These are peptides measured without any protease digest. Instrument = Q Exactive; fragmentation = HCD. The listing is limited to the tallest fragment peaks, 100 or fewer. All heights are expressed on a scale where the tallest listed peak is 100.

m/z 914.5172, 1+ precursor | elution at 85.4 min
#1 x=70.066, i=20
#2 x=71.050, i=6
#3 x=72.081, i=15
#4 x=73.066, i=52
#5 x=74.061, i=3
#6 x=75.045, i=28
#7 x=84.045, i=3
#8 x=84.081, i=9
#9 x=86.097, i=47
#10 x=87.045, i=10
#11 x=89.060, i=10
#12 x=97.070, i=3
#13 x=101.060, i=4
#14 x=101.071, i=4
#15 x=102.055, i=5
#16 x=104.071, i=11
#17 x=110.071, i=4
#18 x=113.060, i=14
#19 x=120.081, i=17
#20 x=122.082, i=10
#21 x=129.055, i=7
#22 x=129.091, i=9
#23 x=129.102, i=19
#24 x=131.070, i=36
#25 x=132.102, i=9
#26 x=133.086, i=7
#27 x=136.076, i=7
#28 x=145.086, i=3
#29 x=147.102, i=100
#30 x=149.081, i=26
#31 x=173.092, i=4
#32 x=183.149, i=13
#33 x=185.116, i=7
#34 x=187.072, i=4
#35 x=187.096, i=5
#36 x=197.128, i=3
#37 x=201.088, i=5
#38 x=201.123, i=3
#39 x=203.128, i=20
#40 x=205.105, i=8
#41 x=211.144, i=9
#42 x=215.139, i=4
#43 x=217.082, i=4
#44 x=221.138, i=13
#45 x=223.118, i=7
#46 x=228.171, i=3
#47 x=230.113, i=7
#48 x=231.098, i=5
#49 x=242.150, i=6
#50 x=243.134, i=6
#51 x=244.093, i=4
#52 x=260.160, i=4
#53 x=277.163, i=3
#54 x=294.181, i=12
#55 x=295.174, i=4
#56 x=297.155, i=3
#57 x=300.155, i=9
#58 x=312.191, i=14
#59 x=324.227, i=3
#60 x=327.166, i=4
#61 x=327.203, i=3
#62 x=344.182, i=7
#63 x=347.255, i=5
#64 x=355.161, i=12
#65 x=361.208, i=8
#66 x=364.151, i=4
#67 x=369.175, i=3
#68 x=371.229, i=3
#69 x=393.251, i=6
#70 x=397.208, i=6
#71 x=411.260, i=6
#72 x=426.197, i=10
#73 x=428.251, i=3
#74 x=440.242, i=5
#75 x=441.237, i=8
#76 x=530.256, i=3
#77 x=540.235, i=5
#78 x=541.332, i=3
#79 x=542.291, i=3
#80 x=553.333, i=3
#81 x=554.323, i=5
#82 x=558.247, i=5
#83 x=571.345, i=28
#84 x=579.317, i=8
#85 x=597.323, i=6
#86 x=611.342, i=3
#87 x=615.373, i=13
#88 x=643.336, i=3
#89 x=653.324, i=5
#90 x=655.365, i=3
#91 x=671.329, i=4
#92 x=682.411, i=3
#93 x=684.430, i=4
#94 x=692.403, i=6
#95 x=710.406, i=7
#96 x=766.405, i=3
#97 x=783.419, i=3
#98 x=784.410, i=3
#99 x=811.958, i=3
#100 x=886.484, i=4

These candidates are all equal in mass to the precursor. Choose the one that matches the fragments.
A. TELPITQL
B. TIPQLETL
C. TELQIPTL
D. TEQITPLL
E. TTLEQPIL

Selected: A, TELPITQL.

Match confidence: 99%
Interpreted peaks: 70.07 = Imm-P | 74.06 = a1 | 84.05 = Imm-E-18 | 86.10 = Imm-L/I | 101.07 = Imm-Q | 102.06 = Imm-E | 132.10 = y1 | 231.10 = b2 | 242.15 = y2-18 | 260.16 = y2 | 344.18 = b3 | 361.21 = y3 | 441.24 = b4 | 553.33 = y5-18 | 554.32 = b5 | 571.35 = y5 | 655.37 = b6 | 684.43 = y6 | 766.41 = b7-17 | 783.42 = b7